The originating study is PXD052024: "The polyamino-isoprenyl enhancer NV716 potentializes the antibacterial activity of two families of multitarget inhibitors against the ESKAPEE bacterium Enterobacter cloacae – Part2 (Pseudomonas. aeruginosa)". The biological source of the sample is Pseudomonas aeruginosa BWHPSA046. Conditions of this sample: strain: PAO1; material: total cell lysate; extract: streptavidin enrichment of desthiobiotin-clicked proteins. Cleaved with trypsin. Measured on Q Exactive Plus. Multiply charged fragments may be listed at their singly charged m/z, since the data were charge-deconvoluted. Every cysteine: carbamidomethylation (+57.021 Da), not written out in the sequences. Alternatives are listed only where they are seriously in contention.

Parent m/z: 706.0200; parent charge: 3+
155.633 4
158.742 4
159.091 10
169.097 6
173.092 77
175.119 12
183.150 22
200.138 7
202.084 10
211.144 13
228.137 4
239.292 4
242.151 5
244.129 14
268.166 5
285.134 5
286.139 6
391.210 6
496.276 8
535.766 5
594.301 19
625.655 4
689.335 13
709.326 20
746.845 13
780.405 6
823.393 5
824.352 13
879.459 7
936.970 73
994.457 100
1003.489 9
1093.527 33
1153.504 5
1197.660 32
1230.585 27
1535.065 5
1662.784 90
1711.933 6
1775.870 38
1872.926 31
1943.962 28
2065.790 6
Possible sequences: {"TAAPLGLDFHVGLDDSQFGR": "secure"}
Chemical formula: C94H142N26O30; Calculated mass: 2115.0385 Da; Explained intensity: 83%; Backbone bonds with an ion: 13 of 19; Neutral mass: 2115.038 Da; Order not fixed by the main ion series: T1-A2, G6-L7, G12-L13, S16-G19
Identified fragments: 994.457 y9; 1662.784 y15; 173.092 b2; 936.970 y17(2+); 1775.870 y16; 1093.527 y10; 1872.926 y17; 1943.962 y18; 1230.585 y11; 183.150 int. PL-CO; 709.326 y6; 594.301 y5; 244.129 b3; 746.845 y13(2+); 689.335 y12(2+); 211.144 int. PL; 824.352 y7; 175.119 y1; 496.276 int. PLGLD; 169.097 int. AP; 286.139 int. GLD; 285.134 int. FH; 268.166 int. PLG; 823.393 y15-NH3(2+)